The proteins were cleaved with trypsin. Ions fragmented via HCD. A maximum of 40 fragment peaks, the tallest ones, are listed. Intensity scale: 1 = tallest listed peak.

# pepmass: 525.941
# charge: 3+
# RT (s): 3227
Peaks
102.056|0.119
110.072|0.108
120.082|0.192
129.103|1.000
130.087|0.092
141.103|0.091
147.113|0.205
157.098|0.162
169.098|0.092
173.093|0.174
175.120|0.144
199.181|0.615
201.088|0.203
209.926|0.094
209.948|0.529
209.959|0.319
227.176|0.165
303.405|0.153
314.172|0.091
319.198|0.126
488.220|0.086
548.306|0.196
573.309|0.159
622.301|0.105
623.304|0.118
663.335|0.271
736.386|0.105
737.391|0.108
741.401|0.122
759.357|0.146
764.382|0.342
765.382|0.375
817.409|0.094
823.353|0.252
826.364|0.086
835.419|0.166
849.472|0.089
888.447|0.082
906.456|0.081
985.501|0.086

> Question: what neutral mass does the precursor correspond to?
Applying (m/z − 1.00728) × 3 yields 1574.801 Da.

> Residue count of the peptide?
The peptide is 15 residues long.

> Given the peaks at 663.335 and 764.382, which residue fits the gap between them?
gap=101.047; residue=threonine (T); residue mass=101.048

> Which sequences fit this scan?
LKEMAPAATDTQTAK 0.99

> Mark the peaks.
147.113 y1, 319.198 y3, 548.306 y5, 663.335 y6, 764.382 y7, 835.419 y8, 906.456 y9, 573.309 b5, 741.401 b7, 129.103 y1-H2O, 130.087 y1-NH3, 817.409 y8-H2O, 888.447 y9-H2O, 985.501 y10-H2O, 102.056 Imm-E

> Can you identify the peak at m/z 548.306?
m/z 548.306 is assigned as y5, that is, the last 5 residues (TQTAK), charge 1+.